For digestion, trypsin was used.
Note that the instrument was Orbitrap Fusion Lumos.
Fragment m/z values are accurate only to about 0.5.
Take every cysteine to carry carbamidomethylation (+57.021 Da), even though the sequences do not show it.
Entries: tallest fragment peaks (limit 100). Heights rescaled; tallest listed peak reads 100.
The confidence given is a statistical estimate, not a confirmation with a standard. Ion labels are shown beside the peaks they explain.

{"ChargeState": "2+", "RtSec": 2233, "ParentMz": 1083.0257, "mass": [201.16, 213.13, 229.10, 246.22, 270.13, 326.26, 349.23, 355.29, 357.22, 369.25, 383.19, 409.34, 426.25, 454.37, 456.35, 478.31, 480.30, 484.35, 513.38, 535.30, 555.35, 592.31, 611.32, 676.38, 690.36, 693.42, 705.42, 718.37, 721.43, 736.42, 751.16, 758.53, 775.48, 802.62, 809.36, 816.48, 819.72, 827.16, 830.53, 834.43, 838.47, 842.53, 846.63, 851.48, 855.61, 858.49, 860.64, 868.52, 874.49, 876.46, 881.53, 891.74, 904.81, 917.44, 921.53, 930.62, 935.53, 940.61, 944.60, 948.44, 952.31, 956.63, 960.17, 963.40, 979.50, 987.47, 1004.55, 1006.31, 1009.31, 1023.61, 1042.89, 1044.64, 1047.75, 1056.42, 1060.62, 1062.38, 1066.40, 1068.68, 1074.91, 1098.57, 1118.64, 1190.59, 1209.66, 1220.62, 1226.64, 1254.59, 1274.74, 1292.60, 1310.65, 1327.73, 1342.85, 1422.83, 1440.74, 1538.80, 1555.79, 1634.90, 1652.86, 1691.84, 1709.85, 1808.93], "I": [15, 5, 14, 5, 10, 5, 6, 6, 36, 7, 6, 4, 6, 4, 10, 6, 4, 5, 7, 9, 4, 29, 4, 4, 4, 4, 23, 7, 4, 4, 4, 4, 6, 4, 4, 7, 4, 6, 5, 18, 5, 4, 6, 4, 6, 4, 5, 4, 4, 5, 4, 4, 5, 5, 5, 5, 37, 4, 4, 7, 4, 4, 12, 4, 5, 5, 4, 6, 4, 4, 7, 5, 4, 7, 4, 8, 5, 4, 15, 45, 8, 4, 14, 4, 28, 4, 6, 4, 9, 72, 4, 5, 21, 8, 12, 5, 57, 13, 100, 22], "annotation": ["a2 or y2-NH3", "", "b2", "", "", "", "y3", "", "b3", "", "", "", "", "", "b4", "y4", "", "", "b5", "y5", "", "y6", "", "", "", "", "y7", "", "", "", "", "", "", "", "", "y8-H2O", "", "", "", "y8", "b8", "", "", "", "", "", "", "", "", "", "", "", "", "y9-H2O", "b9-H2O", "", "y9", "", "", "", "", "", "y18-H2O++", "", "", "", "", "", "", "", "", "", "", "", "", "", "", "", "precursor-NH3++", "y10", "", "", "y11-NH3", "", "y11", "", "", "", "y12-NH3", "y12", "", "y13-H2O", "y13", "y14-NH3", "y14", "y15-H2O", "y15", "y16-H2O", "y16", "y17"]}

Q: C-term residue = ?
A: Lysine, written K.

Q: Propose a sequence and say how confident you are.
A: DLQVGPDITQYTELGGEMAK - very strong, 99%

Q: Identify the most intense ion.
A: The signal at m/z 1709.85 is annotated y16: the last 16 residues (GPDITQYTELGGEMAK), charge 1+.

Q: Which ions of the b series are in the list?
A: b2, b3, b4, b5 and b8.

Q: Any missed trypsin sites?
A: Missed cleavages: none.

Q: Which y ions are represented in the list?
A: y3, y4, y5, y6, y7, y8, y9, y10, y11, y12, y13, y14, y15, y16 and y17.